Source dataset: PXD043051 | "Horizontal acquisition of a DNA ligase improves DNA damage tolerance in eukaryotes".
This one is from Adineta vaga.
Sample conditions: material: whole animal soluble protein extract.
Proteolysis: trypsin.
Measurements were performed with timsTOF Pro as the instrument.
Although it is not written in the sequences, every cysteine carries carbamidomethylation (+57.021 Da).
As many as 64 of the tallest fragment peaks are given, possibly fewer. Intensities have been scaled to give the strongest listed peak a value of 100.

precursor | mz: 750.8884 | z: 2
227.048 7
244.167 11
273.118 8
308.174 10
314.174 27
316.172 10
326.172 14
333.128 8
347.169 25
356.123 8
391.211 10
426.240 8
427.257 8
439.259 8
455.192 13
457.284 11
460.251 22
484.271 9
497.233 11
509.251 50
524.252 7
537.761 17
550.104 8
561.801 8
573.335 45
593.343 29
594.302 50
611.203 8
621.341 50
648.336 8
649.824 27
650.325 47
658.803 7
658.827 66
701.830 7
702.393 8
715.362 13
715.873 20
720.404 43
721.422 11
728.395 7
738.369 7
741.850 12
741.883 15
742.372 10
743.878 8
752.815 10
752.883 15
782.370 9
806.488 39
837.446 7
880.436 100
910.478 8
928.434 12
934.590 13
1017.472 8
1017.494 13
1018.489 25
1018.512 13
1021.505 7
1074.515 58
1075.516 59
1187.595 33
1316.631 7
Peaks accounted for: 347.169 = y3 | 460.251 = y4 | 573.335 = y5 | 720.404 = y6 | 880.436 = y7 | 1017.494 = y8 | 509.251 = y8++ | 1074.515 = y9 | 537.761 = y9++ | 1187.595 = y10 | 594.302 = y10++ | 1316.631 = y11 | 658.827 = y11++ | 715.362 = y12++ | 314.174 = b3 | 427.257 = b4 | 484.271 = b5 | 621.341 = b6 | 928.434 = b8 | 273.118 = y2-NH3 | 702.393 = y6-H2O | 649.824 = y11-H2O++ | 593.343 = a6 | 741.883 = parent-H2O++ | 742.372 = parent-NH3++ | 308.174 = int(LGH) | 1075.516 = y9 13C
Peptide candidates:
* AIELGHCFLLGDR (0.99)
PTMs: only the fixed ones
Calculated mass: 1499.7555 Da
Precursor error: +4.5 ppm
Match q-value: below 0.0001